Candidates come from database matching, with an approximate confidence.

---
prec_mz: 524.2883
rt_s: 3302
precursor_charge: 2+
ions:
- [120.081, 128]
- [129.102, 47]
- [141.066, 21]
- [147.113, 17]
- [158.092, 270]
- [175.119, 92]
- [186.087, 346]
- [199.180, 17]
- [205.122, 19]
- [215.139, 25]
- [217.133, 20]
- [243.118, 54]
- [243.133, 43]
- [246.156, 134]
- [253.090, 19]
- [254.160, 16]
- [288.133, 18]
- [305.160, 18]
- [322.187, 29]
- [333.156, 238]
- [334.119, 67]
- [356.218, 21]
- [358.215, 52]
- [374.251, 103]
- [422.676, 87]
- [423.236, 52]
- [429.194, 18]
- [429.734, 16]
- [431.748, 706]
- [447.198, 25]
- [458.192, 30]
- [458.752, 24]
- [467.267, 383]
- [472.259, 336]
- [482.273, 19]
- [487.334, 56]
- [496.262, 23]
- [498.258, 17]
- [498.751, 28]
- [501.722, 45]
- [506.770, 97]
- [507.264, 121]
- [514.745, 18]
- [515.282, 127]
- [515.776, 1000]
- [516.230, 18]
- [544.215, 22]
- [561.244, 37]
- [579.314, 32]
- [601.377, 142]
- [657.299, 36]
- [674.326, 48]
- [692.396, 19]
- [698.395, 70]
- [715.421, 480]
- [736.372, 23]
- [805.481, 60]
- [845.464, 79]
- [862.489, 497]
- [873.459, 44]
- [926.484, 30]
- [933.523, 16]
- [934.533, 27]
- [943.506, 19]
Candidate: NAFNNLKAR (confidence 99%)
Modifications: none | Calculated monoisotopic mass: 1046.5621 Da | Precursor mass error: -0.1 ppm | Matched intensity: 77% | Cleavages seen: 8 of 8 | Measured neutral mass: 1046.562 Da | Residues whose order the peaks leave open: none
Identified fragments:
- 120.081: Imm-F
- 158.092: a2
- 175.119: y1
- 186.087: b2
- 246.156: y2
- 305.160: a3
- 333.156: b3
- 358.215: y6^2
- 374.251: y3
- 423.236: y7-NH3^2
- 431.748: y7^2
- 447.198: b4
- 458.752: y8-NH3^2
- 467.267: y8^2
- 487.334: y4
- 515.282: prec-H2O^2
- 515.776: prec-NH3^2
- 544.215: b5-NH3
- 561.244: b5
- 601.377: y5
- 657.299: b6-NH3
- 674.326: b6
- 698.395: y6-NH3
- 715.421: y6
- 845.464: y7-NH3
- 862.489: y7
- 873.459: b8
- 933.523: y8

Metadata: Recorded for this sample: run type: standard. Frag. method: HCD. These are synthetic peptides, not a digest.